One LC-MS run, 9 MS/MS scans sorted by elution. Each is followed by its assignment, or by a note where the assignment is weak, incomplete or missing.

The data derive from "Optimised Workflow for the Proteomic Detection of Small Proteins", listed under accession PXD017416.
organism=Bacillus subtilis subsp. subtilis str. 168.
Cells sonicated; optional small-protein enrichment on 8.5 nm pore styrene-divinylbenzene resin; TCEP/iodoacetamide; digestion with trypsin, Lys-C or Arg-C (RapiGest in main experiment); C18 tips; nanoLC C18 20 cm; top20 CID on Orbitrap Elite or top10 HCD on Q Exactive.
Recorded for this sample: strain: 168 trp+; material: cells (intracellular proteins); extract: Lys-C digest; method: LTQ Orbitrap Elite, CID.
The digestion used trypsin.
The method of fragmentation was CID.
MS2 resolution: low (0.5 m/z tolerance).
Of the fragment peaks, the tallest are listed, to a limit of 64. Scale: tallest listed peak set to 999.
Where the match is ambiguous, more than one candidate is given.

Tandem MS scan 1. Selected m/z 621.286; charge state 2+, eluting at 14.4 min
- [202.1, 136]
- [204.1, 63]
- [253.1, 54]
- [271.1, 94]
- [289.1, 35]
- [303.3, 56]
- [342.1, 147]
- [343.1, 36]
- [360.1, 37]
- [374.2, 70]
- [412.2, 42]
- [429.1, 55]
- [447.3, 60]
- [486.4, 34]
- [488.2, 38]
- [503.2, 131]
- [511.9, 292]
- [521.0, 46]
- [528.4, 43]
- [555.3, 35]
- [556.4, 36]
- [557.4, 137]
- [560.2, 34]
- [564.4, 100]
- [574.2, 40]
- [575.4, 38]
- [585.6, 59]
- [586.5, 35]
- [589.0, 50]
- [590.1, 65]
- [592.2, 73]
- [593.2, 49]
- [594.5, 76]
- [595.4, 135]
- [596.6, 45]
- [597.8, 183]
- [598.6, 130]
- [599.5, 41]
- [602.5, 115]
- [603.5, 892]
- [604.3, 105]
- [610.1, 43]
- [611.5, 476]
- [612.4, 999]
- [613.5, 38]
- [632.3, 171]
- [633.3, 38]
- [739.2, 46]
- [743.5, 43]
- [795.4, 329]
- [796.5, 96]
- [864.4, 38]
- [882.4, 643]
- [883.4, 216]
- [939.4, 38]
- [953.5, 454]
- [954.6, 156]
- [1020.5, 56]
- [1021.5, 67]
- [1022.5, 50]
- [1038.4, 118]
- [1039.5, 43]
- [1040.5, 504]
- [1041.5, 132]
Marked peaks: no ion series assigned
Plausible peptides: none found
Precursor neutral mass: 1240.557 Da

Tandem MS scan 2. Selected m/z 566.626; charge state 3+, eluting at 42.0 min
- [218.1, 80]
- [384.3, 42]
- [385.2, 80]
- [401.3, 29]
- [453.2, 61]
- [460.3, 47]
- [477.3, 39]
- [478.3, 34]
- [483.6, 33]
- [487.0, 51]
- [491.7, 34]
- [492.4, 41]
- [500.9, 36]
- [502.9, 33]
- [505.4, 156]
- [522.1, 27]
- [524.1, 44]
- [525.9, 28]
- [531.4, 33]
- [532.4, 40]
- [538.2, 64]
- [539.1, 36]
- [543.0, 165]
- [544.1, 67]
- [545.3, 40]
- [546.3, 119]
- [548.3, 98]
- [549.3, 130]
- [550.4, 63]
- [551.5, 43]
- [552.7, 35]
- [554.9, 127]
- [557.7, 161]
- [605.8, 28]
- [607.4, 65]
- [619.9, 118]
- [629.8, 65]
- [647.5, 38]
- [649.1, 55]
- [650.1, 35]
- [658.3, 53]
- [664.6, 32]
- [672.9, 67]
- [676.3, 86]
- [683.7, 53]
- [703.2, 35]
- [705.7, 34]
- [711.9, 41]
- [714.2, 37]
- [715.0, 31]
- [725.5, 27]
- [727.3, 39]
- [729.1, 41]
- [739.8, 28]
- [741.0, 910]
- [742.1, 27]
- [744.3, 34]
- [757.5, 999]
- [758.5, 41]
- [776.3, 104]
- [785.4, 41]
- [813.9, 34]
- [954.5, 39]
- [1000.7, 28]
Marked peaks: no ion series assigned
Plausible peptides: unknown
Precursor neutral mass: 1696.856 Da

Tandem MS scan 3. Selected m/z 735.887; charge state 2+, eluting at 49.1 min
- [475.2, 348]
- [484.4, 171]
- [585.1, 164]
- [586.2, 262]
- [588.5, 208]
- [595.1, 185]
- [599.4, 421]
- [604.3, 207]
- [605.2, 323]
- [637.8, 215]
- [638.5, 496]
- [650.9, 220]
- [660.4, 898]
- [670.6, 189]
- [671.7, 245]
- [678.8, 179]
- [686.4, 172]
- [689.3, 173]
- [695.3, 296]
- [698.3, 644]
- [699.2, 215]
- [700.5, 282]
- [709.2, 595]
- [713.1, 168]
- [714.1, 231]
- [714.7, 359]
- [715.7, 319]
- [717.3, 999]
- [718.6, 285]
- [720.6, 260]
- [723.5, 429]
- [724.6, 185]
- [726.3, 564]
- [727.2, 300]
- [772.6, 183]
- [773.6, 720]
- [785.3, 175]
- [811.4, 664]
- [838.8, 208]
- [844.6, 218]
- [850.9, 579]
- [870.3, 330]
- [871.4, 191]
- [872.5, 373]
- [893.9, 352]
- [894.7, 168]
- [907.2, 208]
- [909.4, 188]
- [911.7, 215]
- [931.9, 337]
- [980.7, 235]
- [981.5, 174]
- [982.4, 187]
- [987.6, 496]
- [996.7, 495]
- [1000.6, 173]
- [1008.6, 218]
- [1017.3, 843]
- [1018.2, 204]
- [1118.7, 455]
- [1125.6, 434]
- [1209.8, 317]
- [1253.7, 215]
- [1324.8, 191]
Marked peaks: y4 475.2 | y6 +NA 660.4 | y7 +I 773.6 | y8 +V 872.5 | y9 +D 987.6 | y10 +M 1118.7 | b5 484.4 | b6 +D 599.4 | b7 +V 698.3 | b8 +I 811.4 | b10 +NA 996.7 | b11 +E 1125.6 | b12 +Q 1253.7 | b13 +A 1324.8 | b7 13C 699.2
Plausible peptides:
  [Delta:H(2)C(2)]-GGVIMDVINAEQAK [85%]
Precursor neutral mass: 1469.759 Da

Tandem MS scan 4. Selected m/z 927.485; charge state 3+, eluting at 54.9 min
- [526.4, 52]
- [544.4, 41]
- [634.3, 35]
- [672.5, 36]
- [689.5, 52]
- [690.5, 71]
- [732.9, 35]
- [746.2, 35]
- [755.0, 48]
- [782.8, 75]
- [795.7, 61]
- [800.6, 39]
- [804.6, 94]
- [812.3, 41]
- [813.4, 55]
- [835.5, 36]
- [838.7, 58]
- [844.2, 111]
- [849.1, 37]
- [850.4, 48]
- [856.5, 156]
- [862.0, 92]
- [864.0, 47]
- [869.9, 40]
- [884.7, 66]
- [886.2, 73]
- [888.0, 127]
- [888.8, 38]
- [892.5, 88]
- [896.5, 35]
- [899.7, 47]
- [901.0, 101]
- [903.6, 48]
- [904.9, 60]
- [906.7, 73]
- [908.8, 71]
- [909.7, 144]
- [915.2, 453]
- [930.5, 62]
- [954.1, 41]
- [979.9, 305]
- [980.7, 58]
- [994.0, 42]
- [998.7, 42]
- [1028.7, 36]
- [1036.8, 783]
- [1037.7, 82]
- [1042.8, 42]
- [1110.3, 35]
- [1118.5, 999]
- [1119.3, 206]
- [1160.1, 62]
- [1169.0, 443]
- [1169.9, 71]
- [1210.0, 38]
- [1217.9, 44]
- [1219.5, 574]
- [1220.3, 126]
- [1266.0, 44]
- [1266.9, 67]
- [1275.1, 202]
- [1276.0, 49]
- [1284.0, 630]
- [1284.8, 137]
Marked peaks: y17^2+ 979.9 | y18^2+ +N[Deamidated] 1036.8 | y19^2+ +Y 1118.5 | y20^2+ +T 1169.0 | y21^2+ +T 1219.5 | y22^2+ +E 1284.0 | y22^3+ 856.5 | b5 544.4 | y22-18^2+ 1275.1
Plausible peptides:
  VLETTYN[Deamidated]VPVVLWDERLTTMAAEK selected as M+1 [55%]
  VLETTYNVPVVLWDERLTTMAAEK selected as M+2 [20%]
The 1 Da shift has two readings: isotope or deamidation.
Precursor neutral mass: 2779.433 Da (M+1 peak)

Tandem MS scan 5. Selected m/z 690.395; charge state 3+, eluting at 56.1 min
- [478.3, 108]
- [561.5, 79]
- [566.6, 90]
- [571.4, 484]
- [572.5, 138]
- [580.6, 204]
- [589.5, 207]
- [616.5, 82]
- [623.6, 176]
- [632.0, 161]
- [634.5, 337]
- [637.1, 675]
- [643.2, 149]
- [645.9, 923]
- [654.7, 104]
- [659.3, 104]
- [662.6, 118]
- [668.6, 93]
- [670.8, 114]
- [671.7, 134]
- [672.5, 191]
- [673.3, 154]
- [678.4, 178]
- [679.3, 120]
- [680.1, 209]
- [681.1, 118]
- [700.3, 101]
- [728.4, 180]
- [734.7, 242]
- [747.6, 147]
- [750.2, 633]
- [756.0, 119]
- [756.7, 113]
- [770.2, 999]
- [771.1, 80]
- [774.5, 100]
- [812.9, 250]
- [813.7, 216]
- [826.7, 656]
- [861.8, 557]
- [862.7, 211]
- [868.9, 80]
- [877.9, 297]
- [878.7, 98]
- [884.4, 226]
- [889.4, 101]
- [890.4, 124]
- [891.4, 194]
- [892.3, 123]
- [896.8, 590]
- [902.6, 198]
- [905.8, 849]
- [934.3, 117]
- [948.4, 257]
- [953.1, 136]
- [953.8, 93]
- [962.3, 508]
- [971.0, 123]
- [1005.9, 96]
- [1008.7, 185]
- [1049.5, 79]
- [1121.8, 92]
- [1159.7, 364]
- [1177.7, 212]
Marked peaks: y8 774.5 | y14^2+ 750.2 | b4 571.4 | b12^2+ 734.7 | b13^2+ +A 770.2 | b14^2+ +I 826.7 | b15^2+ +A 861.8 | b16^2+ +S 905.8 | b17^2+ +L 962.3 | b4 13C 572.5
Plausible peptides:
  RELD[Carbamidomethyl]VVREQLTAAIASLK [30%]
  RE[Carbamidomethyl]LDVVREQLTAAIASLK [20%]
  [Carbamidomethyl]-RELDVVREQLTAAIASLK [20%]
Localization is not certain.
Precursor neutral mass: 2068.163 Da

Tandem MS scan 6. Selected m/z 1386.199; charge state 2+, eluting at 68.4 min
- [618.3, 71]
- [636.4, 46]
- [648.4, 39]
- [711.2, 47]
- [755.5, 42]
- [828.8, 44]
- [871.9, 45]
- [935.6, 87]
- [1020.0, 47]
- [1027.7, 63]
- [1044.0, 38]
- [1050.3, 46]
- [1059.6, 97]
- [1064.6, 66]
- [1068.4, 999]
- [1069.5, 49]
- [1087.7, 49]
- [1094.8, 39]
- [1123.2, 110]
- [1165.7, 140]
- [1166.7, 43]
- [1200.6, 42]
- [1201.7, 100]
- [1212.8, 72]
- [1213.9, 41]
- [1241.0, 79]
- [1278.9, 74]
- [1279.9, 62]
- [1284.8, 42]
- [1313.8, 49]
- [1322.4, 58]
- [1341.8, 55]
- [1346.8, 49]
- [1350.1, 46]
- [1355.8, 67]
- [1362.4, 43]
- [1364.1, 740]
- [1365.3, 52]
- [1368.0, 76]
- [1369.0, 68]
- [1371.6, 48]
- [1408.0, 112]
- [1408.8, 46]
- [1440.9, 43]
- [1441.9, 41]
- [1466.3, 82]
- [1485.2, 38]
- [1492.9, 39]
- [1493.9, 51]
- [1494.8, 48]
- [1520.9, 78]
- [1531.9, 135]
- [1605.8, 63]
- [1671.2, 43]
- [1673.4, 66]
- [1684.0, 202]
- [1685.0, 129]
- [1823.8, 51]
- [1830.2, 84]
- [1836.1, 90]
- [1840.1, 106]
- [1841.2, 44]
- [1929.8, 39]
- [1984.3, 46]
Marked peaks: y5 648.4 | y8 +TAD 935.6 | y9 +E 1064.6 | y10 +T 1165.7 | y11 +L 1278.9 | y12 +E 1408.0 | y13 +L 1520.9 | y14 +Y 1684.0 | y16 +GV 1840.1 | y19^2+ +PPT 1068.4 | b6 636.4 | b11 1087.7 | b13 +YL 1364.1 | b14 +E 1492.9 | b15 +L 1605.8 | b17 +TE 1836.1 | y20-18^2+ 1123.2 | b6-18 618.3 | b13-17 1346.8 | a11 1059.6 | y10 13C 1166.7 | y11 13C 1279.9 | y12 13C 1408.8 | y14 13C 1685.0 | y16 13C 1841.2
Plausible peptides:
  ADGTYQPPTGVYLELTETADQFILK selected as M+1 [99%]
Precursor neutral mass: 2770.383 Da (M+1 peak)

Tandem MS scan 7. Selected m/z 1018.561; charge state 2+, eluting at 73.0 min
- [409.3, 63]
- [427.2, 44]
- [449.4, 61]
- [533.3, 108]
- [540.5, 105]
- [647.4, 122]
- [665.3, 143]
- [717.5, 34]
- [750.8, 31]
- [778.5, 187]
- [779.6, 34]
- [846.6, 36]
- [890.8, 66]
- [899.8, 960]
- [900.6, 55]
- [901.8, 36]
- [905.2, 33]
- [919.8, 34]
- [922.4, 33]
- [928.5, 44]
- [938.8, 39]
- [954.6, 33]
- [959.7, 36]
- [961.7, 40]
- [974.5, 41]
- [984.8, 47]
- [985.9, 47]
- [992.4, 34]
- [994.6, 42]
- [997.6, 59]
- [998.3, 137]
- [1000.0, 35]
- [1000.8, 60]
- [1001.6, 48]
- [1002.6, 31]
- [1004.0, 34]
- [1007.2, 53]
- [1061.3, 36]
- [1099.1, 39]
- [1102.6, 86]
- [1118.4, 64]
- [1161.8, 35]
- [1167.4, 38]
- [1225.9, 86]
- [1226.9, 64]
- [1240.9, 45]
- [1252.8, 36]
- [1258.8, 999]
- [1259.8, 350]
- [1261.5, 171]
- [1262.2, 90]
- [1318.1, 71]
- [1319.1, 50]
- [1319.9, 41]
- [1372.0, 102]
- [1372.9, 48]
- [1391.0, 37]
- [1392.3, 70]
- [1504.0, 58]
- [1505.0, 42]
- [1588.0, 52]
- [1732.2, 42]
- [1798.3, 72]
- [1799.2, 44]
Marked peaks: y5 533.3 | y7 +AI 717.5 | y8 +E 846.6 | y9 +L 959.7 | y11 +SD 1161.8 | y12 +P 1258.8 | y13 +I 1372.0 | y15 +SE 1588.0 | y17^2+ +PI 899.8 | b4 449.4 | b6 +SE 665.3 | b7 +I 778.5 | b13 1391.0 | b14 +I 1504.0 | b16 +DI 1732.2 | b6-18 647.4 | b7 13C 779.6 | y12 13C 1259.8 | b14 13C 1505.0
Plausible peptides:
  [Delta:H(2)C(2)]-IVPISEIPSDLEAIDIGTK [90%]
Precursor neutral mass: 2035.107 Da

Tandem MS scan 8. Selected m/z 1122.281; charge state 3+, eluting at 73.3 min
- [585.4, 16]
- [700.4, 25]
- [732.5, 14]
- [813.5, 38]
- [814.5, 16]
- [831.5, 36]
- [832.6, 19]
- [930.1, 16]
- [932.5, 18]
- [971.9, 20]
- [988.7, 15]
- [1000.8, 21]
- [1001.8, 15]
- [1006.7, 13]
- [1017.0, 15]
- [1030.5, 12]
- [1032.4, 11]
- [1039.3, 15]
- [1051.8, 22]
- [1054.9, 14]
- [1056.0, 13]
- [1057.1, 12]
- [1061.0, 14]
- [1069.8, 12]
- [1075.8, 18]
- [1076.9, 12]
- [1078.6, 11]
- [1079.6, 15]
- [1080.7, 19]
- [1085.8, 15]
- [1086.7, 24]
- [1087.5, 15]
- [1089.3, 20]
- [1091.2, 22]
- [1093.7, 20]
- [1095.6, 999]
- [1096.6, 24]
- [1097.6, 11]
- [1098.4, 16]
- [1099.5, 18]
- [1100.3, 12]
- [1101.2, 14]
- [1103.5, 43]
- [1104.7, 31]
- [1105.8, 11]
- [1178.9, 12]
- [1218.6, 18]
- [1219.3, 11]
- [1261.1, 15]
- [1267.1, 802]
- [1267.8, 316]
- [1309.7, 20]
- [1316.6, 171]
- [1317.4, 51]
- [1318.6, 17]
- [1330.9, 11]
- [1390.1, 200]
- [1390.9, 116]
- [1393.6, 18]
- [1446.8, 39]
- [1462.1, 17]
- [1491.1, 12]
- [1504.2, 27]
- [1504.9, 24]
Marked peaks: y25^2+ 1267.1 | y27^2+ +FV 1390.1 | y29^2+ +DI 1504.2 | b8 831.5 | y26^2+ or b27-18^2+ 1316.6 | b8 13C 832.6
Plausible peptides:
  LTAADIFVPGDISSAAFFLAAGAMVPN[Deamidated]SRIVLK selected as M+1 [75%]
  LTAADIFVPGDISSAAFFLAAGAMVPNSRIVLK selected as M+2 [15%]
The 1 Da shift has two readings: isotope or deamidation.
Precursor neutral mass: 3363.821 Da (M+1 peak)

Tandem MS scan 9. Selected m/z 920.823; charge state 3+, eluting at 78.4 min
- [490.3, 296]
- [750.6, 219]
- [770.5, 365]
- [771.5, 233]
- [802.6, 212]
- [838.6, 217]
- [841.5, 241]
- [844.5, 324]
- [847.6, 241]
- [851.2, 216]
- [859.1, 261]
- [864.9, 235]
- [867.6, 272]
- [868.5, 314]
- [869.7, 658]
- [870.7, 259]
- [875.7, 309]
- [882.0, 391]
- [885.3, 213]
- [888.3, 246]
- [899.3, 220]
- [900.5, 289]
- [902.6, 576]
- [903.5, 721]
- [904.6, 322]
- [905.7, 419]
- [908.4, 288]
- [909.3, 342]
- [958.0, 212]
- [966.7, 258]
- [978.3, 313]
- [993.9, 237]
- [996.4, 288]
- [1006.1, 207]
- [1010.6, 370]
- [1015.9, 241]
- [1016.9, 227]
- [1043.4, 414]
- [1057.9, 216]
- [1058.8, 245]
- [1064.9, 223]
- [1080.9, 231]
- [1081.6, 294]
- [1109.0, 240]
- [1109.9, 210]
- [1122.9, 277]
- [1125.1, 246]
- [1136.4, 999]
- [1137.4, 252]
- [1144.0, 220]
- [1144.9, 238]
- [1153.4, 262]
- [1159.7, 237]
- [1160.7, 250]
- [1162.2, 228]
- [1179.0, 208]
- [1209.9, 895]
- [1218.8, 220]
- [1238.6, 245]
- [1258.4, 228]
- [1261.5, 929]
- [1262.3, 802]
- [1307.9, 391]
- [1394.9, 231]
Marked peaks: y4 490.3 | y7 +DEI 847.6 | y8 +Y 1010.6 | y10 +EV 1238.6 | y17^2+ 996.4 | y21^2+ 1162.2 | y22^2+ +I 1218.8 | b8 770.5 | b9 +V 869.7 | b10 +P 966.7 | b11 +D 1081.6 | b21^2+ 1136.4 | b22^2+ +F 1209.9 | b23^2+ +P 1258.4 | b19-18^2+ 1006.1 | b24^2+ or b13 1307.9 | b8 13C 771.5 | b9 13C 870.7
Plausible peptides:
  [Delta:H(2)C(2)]-IQGIGAGFVPDILNTEVYDEIFPVK [85%]
Precursor neutral mass: 2759.447 Da